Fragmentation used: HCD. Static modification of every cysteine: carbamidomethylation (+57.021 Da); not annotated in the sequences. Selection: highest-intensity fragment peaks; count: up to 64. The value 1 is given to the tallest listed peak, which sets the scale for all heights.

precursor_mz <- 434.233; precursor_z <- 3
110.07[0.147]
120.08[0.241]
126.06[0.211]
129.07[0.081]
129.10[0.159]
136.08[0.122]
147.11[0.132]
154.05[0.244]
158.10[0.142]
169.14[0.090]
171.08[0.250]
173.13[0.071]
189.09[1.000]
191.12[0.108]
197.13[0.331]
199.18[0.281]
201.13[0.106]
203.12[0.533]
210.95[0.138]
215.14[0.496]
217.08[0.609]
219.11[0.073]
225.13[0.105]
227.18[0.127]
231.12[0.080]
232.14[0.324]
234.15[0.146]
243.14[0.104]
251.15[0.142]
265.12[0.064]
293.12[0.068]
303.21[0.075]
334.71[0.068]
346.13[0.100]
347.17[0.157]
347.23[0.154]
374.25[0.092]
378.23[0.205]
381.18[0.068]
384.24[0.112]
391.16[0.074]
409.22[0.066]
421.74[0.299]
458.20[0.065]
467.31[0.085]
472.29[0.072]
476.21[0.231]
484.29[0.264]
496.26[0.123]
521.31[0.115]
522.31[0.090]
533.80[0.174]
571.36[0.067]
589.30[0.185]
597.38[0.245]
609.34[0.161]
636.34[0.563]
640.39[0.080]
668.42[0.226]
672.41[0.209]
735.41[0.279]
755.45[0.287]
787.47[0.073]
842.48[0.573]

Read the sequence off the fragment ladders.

The neutral mass is 1299.677 Da for the 3+ precursor at m/z 434.233.

Beginning at water plus a proton (19.018), read the y ions from the C-terminus:
y1 147.11: +128.09 = K
y2 234.15: +87.04 = S
y3 347.23: +113.08 = L/I
y4 484.29: +137.06 = H
y5 597.38: +113.09 = L/I
y6 668.42: +71.04 = A
y7 755.45: +87.03 = S
y8 842.48: +87.03 = S
The whole peptide (MH+) lies 458.20 above the last y ion, matching a stretch of undetermined residues

b series, read from the N-terminus, beginning at a proton (1.007):
b2 217.08: +216.07 = a gap consistent with D + T, or E + S
b3 346.13: +129.05 = E

b 346.13 plus y 842.48 differs from the neutral mass plus two protons by 113.08 = L/I

Result: <216.07>ELSSALHLSK, incomplete where a mass is shown. I and L are not distinguished.

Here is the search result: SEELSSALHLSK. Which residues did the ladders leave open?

SE accounts for the 216.07 gap (calc. 216.075).
Its calculated mass is 1299.667 Da, and the precursor gives 1299.677.

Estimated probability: 0.99
Matched peaks: 147.11 [y1], 234.15 [y2], 347.23 [y3], 484.29 [y4], 597.38 [y5], 668.42 [y6], 334.71 [y6++], 755.45 [y7], 378.23 [y7++], 842.48 [y8], 421.74 [y8++], 217.08 [b2], 346.13 [b3], 129.10 [y1-H2O], 533.80 [y10-H2O++], 189.09 [a2], 409.22 [int. SALH], 110.07 [imm. H]